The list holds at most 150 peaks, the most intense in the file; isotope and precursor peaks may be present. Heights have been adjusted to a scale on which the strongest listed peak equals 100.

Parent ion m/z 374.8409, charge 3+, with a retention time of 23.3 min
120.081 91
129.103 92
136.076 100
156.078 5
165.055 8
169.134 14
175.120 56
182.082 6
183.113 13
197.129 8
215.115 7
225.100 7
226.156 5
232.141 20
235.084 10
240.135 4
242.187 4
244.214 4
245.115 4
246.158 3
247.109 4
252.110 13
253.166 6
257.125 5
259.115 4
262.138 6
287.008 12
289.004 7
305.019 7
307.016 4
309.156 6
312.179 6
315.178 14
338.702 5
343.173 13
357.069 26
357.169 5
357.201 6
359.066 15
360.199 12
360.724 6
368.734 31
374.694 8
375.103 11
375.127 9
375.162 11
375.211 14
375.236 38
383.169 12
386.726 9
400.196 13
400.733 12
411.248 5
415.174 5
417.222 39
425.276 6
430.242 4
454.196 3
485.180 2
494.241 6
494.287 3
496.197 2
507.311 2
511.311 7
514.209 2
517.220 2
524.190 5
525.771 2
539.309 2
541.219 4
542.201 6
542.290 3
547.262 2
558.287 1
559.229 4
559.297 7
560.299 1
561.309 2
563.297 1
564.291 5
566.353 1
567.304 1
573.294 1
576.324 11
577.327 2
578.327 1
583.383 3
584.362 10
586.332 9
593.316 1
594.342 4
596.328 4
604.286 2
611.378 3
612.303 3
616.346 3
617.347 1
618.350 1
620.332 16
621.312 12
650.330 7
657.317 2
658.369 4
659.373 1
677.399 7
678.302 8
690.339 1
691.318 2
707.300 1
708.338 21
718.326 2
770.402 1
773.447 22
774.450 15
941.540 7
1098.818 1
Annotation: y1 +R (175.120); y2 +G (232.141); y3 +Q (360.199); y4 +G (417.222); y5 +F (564.291); y6 +G (621.312); y7 +S (708.338); b3 +YNH (415.174); b5 +SG (559.229); y2-NH3 (215.115); y3-NH3 (343.173); y4-NH3 (400.196); y5-NH3 (547.262); y6-NH3 (604.286); y7-H2O (690.339); y7-NH3 (691.318); b4-NH3 (485.180); b5-H2O (541.219); b5-NH3 (542.201); internal HS (225.100); internal NH (252.110); immonium F (120.081); immonium Y (136.076)
Peptide: YNHSGFGQGR [0.99]
Calculated mass: 1121.5003 Da; Precursor mass error: +0.5 ppm; Share of listed intensity explained: 38%; Cleavages seen: 7 of 9; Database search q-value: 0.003; Source protein: Protein FAM98A (FAM98A, Q8NCA5); Protein positions: 505-514; Precursor neutral mass: 1121.501 Da; Order not fixed by the main ion series: Y1-H3

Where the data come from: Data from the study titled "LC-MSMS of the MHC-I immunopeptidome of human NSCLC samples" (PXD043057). The biological material was derived from Homo sapiens. Conditions of this sample: material: lung tumor tissue; clinical group: non-small cell lung carcinoma; extract: MHC class I immunoprecipitation (W6/32), eluted peptides. Undigested sample; no protease applied. Instrument for these spectra: orbitrap.